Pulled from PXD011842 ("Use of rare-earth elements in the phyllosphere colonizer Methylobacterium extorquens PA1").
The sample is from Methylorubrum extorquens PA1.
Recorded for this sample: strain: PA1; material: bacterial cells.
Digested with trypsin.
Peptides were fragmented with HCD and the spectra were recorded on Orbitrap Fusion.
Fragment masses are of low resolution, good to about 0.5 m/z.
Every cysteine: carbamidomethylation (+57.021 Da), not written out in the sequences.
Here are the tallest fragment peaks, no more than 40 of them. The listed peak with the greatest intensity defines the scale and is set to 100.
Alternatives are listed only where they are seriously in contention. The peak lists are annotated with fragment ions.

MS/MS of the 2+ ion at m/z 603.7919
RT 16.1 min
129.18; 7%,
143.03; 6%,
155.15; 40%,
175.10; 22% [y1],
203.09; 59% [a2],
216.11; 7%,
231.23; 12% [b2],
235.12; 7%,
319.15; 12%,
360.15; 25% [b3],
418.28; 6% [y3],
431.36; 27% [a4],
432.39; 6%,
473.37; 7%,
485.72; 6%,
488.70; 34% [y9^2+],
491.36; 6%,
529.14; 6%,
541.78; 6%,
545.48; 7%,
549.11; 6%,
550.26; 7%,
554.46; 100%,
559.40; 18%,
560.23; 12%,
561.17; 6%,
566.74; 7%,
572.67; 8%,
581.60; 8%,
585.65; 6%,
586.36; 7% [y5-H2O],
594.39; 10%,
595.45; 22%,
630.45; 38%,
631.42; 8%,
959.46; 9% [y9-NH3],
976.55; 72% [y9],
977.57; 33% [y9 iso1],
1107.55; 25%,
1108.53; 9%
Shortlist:
- ETEVGSSVWGR [low]